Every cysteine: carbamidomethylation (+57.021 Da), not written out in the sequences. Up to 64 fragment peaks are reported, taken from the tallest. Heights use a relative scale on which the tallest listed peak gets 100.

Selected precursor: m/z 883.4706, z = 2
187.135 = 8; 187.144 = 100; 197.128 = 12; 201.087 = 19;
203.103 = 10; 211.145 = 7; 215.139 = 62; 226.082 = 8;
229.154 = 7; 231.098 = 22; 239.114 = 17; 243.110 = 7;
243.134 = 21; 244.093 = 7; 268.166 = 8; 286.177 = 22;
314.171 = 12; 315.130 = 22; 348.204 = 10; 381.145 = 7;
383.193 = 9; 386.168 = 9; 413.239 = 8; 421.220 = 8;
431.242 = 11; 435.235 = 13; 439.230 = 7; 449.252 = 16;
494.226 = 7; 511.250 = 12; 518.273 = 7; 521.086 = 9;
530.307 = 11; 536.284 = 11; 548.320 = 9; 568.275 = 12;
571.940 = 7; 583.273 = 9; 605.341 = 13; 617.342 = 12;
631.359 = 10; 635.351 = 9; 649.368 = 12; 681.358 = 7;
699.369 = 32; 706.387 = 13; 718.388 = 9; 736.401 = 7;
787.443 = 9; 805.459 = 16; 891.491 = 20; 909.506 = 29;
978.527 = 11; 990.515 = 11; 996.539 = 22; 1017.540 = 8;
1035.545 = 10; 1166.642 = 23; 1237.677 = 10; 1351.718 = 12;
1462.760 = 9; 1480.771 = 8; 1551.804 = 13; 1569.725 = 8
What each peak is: y6 at 699.369 | y8 at 909.506 | y9 at 996.539 | y11 at 1166.642 | y12 at 1237.677 | y13 at 1351.718 | y14 at 1480.771 | y15 at 1551.804 | b2 at 215.139 | b3 at 286.177 | y2-H2O at 243.134 | y6-H2O at 681.358 | y8-H2O at 891.491 | y9-H2O at 978.527 | y14-H2O at 1462.760 | b2-H2O at 197.128 | b3-H2O at 268.166 | b5-H2O at 511.250 | b6-NH3 at 583.273 | a2 at 187.144 | internal AE at 201.087 | internal TE-CO at 203.103 | internal PI at 211.145 | internal EN-H2O at 226.082 | internal TE at 231.098 | internal HT at 239.114 | internal NAG at 243.110 | internal EN at 244.093 | internal LAE at 314.171 | internal AEN at 315.130 | internal PIH at 348.204 | internal AENA at 386.168 | internal SPIH at 435.235 | internal HTVT at 439.230 | internal PIHT at 449.252 | internal PIHTV at 548.320 | internal PIHTVT at 649.368
Leading candidate: TLAENAGLSPIHTVTEL
Probability: 99%
Modified residues: none
Formula: C77H128N20O27
Theoretical neutral mass: 1764.9258 Da
Mass error: +0.5 ppm
Intensity explained: 72%
Cleavages seen: 8 of 16
From protein: T-complex protein 1 subunit delta (cct-4, P47208)
Residues: 464-480
Taxon: Caenorhabditis elegans
Precursor neutral mass: 1764.927 Da
Residues the ladder does not order: T1-L2, G7-L8, P10-I11, H12-L17

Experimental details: Derived from Caenorhabditis elegans. Experimental condition: strain: syp-4::ha(ie29); gfp::cosa-1(meIs8); genotype: HA-tagged SYP-4, GFP-tagged COSA-1; material: meiotic nuclei from germline; time: young adult (48 hours after L1); medium: peptone-enriched nematode growth medium with E. coli OP50; treatment: bait: anti-HA antibody (SYP-4::HA); extract: anti-HA immunoprecipitation, in-gel digestion. The proteins had been digested by chymotrypsin.